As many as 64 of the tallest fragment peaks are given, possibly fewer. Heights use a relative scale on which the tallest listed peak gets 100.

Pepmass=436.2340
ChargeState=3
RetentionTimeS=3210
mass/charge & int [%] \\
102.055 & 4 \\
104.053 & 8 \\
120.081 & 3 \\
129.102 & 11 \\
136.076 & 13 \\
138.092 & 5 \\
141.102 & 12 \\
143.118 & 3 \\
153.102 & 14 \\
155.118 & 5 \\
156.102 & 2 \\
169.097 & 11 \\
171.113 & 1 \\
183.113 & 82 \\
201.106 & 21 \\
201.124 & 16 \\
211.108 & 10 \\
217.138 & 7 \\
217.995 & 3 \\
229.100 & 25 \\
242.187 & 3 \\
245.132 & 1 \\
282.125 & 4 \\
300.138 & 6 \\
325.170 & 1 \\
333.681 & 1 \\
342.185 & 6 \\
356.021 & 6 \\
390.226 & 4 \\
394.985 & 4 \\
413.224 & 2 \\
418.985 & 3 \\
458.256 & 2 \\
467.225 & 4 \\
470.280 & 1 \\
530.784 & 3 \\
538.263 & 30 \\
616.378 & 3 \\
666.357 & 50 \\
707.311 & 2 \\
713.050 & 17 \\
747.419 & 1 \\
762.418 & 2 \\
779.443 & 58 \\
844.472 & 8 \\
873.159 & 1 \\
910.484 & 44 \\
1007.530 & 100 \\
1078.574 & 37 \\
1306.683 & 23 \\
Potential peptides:
#1 EVAPMLKAREY	99%
Formula: C58H95N15O17S | Monoisotopic mass: 1305.6751 Da | Error: +3.9 ppm | Bonds covered: 7 of 10 | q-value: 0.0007 | Protein's organism: Homo sapiens | Measured neutral mass: 1305.680 Da | Order not fixed by the main ion series: E1-V2, R9-Y11
Marked peaks: 102.055: a1, 104.053: imm. M, 136.076: imm. Y, 141.102: int(AP-CO), 143.118: int(VA-CO), 169.097: int(AP), 171.113: int(VA), 201.106: int(PM-CO), 201.124: a2, 211.108: b2-H2O, 217.138: int(ML-CO), 229.100: int(PM), 242.187: int(LK), 245.132: int(ML), 300.138: int(APM), 325.170: y5-NH3^2, 333.681: y5^2, 342.185: int(PML), 390.226: y6^2, 413.224: int(APML), 467.225: y3, 470.280: int(PMLK), 530.784: y9-H2O^2, 538.263: y4, 666.357: y5, 762.418: y6-NH3, 779.443: y6, 910.484: y7, 1007.530: y8, 1078.574: y9, 1306.683: parent

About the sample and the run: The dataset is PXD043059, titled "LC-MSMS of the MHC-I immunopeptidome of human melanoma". Sample species: Homo sapiens. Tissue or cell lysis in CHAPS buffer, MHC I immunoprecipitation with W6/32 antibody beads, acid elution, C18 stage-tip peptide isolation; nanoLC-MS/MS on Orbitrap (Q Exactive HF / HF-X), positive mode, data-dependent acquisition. Protease treatment was omitted before the peptides were measured.